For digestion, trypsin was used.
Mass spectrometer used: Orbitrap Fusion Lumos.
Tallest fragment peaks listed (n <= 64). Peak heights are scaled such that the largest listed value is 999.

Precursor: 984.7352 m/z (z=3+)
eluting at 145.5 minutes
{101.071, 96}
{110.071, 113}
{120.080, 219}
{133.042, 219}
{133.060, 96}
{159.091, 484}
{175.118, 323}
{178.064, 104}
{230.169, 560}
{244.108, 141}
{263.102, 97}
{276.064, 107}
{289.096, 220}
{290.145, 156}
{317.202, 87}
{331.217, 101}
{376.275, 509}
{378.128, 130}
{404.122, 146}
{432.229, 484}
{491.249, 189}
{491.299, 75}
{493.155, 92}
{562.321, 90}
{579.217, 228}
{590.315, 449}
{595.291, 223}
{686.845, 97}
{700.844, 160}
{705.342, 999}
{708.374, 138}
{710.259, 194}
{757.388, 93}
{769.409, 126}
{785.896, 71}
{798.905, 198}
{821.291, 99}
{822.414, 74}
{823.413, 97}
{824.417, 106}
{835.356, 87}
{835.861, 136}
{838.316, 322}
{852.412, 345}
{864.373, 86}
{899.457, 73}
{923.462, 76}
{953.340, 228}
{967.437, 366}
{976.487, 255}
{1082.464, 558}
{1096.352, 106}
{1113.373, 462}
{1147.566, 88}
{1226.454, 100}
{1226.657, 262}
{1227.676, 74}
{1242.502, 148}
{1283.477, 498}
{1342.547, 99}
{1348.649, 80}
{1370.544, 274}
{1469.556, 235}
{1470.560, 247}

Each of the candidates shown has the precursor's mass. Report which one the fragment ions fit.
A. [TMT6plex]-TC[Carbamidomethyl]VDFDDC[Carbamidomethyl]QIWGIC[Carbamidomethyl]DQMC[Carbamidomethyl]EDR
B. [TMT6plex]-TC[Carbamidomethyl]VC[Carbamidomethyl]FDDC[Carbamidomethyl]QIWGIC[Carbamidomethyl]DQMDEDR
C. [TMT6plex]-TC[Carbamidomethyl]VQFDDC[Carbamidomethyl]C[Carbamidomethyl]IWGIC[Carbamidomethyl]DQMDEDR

The answer is A.

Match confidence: very high
Fragment annotation:
m/z 101.071: imm. Q
m/z 120.080: imm. F
m/z 133.042: imm. C(cam)
m/z 159.091: imm. W
m/z 175.118: y1
m/z 230.169: cleaved tag
m/z 244.108: WG internal
m/z 263.102: DF internal
m/z 276.064: DC[Carbamidomethyl] internal
m/z 289.096: C[Carbamidomethyl]Q internal
m/z 290.145: y2
m/z 331.217: b1
m/z 378.128: DFD internal
m/z 404.122: DC[Carbamidomethyl]Q internal
m/z 491.249: b2
m/z 493.155: DFDD internal
m/z 562.321: a3
m/z 579.217: y4
m/z 590.315: b3
m/z 705.342: b4
m/z 710.259: y5
m/z 821.291: y6-17
m/z 824.417: a5
m/z 838.316: y6
m/z 852.412: b5
m/z 953.340: y7
m/z 967.437: b6
m/z 1082.464: b7
m/z 1096.352: y8-17
m/z 1113.373: y8
m/z 1226.454: y9
m/z 1242.502: b8
m/z 1283.477: y10
m/z 1370.544: b9
m/z 1469.556: y11
m/z 1470.560: y11 iso1